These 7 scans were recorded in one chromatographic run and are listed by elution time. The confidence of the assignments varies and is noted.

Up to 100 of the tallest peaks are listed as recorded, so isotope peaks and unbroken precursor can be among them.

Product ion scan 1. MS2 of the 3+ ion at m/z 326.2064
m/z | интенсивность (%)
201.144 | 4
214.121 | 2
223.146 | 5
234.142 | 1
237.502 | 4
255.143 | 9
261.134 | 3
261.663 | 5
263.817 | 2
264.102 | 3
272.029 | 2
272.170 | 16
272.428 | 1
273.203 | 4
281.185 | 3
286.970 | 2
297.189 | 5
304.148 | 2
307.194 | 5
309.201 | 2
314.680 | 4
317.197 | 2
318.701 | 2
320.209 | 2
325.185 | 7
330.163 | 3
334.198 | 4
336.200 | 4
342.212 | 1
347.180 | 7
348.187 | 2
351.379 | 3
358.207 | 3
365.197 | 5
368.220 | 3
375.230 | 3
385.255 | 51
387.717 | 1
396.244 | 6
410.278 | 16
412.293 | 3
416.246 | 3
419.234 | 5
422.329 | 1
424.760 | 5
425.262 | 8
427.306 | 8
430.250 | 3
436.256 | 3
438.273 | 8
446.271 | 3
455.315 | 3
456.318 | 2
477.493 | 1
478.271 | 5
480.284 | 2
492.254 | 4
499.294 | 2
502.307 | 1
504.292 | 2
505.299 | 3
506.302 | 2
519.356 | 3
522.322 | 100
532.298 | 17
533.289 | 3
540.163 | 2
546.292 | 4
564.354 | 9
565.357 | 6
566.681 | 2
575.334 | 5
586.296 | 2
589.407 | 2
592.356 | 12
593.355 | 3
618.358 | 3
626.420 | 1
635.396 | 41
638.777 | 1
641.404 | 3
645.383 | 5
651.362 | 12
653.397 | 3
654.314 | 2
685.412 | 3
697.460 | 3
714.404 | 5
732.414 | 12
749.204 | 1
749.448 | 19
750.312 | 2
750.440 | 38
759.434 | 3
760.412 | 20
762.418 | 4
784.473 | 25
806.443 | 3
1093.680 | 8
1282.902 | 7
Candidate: KVNLHLPR
How sure: 99%
Other candidates: -
Chemical formula: C44H77N15O10; Calculated mass: 975.5978 Da; Error: -0.4 ppm; Protein match: Serpin B13 (SERPINB13, Q9UIV8); Position in protein: 280-287; Measured neutral mass: 975.597 Da
Ions assigned: 272.170 y2, 385.255 y3, 522.322 y4, 261.663 y4(2+), 635.396 y5, 749.448 y6, 375.230 y6(2+), 424.760 y7(2+), 342.212 b3, 592.356 b5, 255.143 y2-NH3, 505.299 y4-NH3, 732.414 y6-NH3, 416.246 y7-NH3(2+), 438.273 b4-NH3, 575.334 b5-NH3, 784.473 b7-H2O, 320.209 prec-H2O(3+), 214.121 internal-VN, 365.197 internal-NLH, 593.355 b5 M+1

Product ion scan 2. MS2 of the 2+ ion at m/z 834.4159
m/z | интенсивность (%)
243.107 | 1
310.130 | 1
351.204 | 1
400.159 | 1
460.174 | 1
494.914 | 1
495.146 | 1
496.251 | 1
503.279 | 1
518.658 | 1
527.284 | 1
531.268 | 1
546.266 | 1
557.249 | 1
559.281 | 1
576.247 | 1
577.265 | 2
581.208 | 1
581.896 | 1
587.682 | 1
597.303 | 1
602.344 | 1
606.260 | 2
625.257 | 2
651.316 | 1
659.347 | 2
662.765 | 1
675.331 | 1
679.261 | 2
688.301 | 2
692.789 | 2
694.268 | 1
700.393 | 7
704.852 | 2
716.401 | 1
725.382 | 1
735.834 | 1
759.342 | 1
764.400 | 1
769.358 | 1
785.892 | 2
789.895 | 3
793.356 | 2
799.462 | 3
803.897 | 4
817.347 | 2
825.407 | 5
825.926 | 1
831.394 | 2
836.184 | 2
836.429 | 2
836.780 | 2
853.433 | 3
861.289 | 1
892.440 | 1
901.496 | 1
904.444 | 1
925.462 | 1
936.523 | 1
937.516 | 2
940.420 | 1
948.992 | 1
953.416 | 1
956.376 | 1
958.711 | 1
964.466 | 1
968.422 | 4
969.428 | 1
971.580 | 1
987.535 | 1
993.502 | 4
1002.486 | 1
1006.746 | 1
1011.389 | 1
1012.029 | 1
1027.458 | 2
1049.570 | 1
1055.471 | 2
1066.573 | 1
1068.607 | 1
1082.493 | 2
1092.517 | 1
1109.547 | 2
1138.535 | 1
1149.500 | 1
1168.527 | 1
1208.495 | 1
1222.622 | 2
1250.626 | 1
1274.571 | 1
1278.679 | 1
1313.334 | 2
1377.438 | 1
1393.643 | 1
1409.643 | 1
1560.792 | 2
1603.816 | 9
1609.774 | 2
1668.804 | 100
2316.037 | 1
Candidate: NM[+15.9949]QNVEHVPLSLDR
How sure: 60%
Other candidates: -
Measured neutral mass: 1666.817 Da
Ions assigned: 700.393 y6, 799.462 y7, 936.523 y8, 1278.679 y11, 968.422 b8, 825.407 prec-H2O(2+), 969.428 b8 M+1

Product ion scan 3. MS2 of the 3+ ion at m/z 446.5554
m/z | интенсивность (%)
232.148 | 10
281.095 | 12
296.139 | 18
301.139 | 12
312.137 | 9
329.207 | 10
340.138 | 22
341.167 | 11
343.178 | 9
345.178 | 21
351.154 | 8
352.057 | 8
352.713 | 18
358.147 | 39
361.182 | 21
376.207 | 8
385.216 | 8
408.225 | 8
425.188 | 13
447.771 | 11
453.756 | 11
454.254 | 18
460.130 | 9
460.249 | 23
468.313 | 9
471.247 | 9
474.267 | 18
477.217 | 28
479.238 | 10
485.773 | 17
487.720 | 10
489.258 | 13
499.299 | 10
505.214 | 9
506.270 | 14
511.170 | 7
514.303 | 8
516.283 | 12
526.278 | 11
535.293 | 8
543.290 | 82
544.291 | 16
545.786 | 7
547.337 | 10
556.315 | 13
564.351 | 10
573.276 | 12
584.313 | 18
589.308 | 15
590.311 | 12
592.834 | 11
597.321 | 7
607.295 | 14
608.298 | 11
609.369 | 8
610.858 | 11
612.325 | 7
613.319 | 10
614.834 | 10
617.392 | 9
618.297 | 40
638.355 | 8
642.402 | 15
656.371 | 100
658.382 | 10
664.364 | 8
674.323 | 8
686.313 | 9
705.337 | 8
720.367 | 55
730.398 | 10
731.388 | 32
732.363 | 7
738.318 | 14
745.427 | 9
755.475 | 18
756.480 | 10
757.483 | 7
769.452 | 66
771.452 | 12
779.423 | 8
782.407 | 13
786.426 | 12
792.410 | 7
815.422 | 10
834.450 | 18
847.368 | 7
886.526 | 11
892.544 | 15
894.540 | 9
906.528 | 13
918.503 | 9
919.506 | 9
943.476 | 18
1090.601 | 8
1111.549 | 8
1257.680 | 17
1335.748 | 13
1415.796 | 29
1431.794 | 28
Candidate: FGYHIIM[+15.9949]VEGR
How sure: 99%
Other candidates: -
Chemical formula: C61H92N16O16S; Calculated mass: 1336.6598 Da; Error: -11.5 ppm; Protein match: Peptidyl-prolyl cis-trans isomerase NIMA-interacting 4 (PIN4, Q9Y237); Position in protein: 120-130; Measured neutral mass: 1336.644 Da
Ions assigned: 361.182 y3, 460.249 y4, 607.295 y5, 720.367 y6, 505.214 b4, 618.297 b5, 731.388 b6, 489.258 b8(2+), 343.178 y3-H2O, 543.290 y5-CH4SO, 656.371 y6-CH4SO, 769.452 y7-CH4SO, 408.225 y7-H2O(2+), 573.276 b10-H2O(2+), 544.291 y5-CH4SO M+1, 608.298 y5 M+1

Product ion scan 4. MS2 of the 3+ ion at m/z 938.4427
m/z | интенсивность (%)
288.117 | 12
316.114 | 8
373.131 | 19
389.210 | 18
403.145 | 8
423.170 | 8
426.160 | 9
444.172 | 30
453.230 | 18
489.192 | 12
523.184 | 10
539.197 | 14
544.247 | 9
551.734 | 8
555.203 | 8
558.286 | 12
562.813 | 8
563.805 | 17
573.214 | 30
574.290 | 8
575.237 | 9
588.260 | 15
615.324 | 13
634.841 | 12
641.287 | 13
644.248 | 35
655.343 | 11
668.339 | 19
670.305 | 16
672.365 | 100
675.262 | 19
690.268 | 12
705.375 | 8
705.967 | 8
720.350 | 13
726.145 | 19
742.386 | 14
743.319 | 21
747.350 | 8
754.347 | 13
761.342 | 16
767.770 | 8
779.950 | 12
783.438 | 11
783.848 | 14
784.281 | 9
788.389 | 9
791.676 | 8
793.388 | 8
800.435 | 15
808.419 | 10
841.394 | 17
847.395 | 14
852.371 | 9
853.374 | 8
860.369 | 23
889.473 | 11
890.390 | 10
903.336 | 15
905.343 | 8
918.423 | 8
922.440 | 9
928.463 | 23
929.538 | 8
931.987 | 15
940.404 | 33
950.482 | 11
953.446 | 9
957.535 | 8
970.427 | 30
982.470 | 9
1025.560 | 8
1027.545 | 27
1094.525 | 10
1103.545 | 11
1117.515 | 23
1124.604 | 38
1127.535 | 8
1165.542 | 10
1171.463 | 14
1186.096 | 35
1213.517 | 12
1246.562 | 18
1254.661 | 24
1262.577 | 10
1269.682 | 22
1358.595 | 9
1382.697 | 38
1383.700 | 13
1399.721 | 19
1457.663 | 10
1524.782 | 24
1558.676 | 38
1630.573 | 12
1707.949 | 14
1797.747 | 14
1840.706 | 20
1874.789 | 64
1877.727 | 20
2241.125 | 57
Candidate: [+42.0106]-SADGAEADGSTQVTVEEPVQQPSVVDR
How sure: 90%
Other candidates: -
Chemical formula: C115H185N33O49; Calculated mass: 2812.2999 Da; Error: +2.3 ppm; Protein match: Perilipin-3 (PLIN3, O60664); Position in protein: 2-28; Measured neutral mass: 2812.306 Da
Ions assigned: 389.210 y3, 672.365 y6, 800.435 y7, 1027.545 y9, 1124.604 y10, 562.813 y10(2+), 1382.697 y12, 2241.125 y21, 316.114 b3, 373.131 b4, 444.172 b5, 573.214 b6, 644.248 b7, 903.336 b10, 558.286 y5-NH3, 655.343 y6-NH3, 426.160 b5-H2O, 555.203 b6-H2O, 1213.517 b13-H2O, 288.117 a3, 1383.700 y12 M+1

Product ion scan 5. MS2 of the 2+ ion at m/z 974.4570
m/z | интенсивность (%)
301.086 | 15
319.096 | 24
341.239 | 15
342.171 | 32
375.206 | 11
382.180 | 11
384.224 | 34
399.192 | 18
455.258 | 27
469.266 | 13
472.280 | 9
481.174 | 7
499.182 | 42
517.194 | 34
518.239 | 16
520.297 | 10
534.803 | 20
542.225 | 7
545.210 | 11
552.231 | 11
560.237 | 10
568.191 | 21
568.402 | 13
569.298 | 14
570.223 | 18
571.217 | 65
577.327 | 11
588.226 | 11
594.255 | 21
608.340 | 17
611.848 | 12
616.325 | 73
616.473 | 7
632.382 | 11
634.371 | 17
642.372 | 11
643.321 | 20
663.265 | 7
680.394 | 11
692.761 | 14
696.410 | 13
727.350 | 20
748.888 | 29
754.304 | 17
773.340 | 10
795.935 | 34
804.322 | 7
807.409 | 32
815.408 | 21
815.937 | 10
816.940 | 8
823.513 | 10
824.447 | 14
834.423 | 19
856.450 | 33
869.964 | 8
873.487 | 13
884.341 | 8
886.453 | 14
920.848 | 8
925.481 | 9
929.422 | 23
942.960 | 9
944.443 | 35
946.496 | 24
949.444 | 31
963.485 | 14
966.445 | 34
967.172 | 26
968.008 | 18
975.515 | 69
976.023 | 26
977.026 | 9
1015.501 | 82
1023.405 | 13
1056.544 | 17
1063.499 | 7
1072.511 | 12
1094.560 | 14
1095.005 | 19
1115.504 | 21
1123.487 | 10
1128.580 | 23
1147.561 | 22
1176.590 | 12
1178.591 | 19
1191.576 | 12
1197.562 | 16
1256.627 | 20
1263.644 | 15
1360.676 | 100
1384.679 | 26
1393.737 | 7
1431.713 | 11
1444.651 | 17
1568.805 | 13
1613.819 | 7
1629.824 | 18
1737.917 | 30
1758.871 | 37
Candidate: [+42.0106]-M[+15.9949]EPTAPSLTEEDLTEVK
How sure: 99%
Other candidates: -
Chemical formula: C82H134N18O34S; Calculated mass: 1946.9031 Da; Error: -1.9 ppm; Protein match: B-cell lymphoma/leukemia 10 (BCL10, O95999); Position in protein: 1-17; Measured neutral mass: 1946.899 Da
Ions assigned: 1063.499 y9, 1176.590 y10, 1263.644 y11, 1360.676 y12, 1431.713 y13, 1629.824 y15, 815.408 y15(2+), 1758.871 y16, 319.096 b2, 517.194 b4, 588.226 b5, 1115.504 b10, 944.443 y8-H2O, 301.086 b2-H2O, 499.182 b4-H2O, 570.223 b5-H2O, 754.304 b7-H2O, 560.237 a5

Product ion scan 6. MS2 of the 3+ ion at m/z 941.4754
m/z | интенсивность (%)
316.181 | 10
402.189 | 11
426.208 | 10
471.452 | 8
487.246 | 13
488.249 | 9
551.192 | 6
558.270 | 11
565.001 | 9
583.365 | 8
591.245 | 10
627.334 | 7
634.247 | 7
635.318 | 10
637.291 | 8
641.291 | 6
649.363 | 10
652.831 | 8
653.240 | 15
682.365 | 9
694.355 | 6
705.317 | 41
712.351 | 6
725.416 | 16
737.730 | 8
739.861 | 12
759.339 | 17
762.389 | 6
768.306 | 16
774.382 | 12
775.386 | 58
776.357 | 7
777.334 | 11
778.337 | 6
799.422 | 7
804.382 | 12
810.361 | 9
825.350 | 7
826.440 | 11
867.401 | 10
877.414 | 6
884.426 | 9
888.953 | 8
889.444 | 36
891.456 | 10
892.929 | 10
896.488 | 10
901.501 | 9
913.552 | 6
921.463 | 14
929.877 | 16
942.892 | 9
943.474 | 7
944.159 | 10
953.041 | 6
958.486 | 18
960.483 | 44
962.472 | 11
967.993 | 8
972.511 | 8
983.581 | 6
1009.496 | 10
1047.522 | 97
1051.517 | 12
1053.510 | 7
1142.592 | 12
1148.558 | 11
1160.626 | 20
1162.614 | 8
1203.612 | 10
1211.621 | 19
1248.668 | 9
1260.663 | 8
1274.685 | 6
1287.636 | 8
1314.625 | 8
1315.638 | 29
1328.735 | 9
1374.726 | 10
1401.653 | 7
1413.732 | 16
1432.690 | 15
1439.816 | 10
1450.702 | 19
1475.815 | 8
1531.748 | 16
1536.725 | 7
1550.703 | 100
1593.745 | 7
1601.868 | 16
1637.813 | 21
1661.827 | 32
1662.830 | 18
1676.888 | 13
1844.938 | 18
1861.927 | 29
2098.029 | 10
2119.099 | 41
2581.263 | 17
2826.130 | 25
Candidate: SGEKPLLGGSLM[+15.9949]EYAILSAIAAM[+15.9949]NEPK
How sure: 90%
Other candidates: -
Chemical formula: C123H204N30O41S2; Calculated mass: 2821.4242 Da; Error: -7.0 ppm; Protein match: Heterochromatin protein 1-binding protein 3 (HP1BP3, Q5SSJ5); Position in protein: 331-357; Measured neutral mass: 2821.404 Da
Ions assigned: 487.246 y4, 705.317 y6, 776.357 y7, 889.444 y8, 960.483 y9, 1047.522 y10, 2098.029 y20, 1162.614 y22(2+), 725.416 b7, 1315.638 b13, 739.861 b14(2+), 775.386 b15(2+), 759.339 y7-NH3, 896.488 y9-CH4SO, 943.474 y9-NH3, 1142.592 y11-H2O, 1531.748 b15-H2O, 1844.938 b18-H2O, 958.486 b19-H2O(2+)

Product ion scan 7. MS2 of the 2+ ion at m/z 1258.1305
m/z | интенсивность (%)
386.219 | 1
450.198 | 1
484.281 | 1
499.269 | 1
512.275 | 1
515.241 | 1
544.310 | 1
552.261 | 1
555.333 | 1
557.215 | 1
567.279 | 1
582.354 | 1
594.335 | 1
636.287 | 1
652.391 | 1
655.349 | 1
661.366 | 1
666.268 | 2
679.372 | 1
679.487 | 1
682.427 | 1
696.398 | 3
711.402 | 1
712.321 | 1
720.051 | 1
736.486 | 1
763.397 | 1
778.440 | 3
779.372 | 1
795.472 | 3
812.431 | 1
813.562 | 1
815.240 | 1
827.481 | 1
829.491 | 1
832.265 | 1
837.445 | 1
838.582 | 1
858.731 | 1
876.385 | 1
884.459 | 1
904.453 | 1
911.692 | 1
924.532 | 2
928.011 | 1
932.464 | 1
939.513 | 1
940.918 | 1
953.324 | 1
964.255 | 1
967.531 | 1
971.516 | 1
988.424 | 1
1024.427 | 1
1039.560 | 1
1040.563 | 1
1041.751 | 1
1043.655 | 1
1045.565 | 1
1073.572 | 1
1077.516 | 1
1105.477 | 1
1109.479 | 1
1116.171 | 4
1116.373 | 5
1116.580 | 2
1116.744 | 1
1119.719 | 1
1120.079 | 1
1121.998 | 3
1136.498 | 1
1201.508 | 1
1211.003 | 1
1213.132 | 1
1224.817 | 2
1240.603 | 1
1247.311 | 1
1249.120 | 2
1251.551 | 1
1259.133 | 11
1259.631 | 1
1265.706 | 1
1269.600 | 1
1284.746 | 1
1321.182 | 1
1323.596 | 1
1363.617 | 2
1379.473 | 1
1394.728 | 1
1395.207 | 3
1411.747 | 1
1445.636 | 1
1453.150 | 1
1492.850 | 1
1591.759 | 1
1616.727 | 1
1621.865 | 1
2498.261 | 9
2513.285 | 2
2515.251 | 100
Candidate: VNINAALVEDIINLEEVNEEM[+15.9949]K
How sure: 90%
Other candidates: -
Chemical formula: C107H179N27O40S; Calculated mass: 2514.2523 Da; Error: -2.3 ppm; Protein match: Ribosome-recycling factor, mitochondrial (MRRF, Q96E11); Position in protein: 72-93; Measured neutral mass: 2514.246 Da
Ions assigned: 666.268 y5, 1136.498 y9, 1363.617 y11, 1591.759 y13, 512.275 b5, 696.398 b7, 795.472 b8, 924.532 b9, 1265.706 b12, 1492.850 b14, 1621.865 b15, 876.385 y7-H2O, 679.372 b7-NH3, 778.440 b8-NH3, 484.281 a5, 1249.120 prec-H2O(2+)

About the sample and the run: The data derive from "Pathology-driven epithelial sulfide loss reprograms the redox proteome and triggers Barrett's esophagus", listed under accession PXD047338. Species sampled: Homo sapiens. Experimental condition: material: esophageal biopsy. Proteolytic enzyme: trypsin. Tandem mass spectra were obtained on timsTOF Pro 2.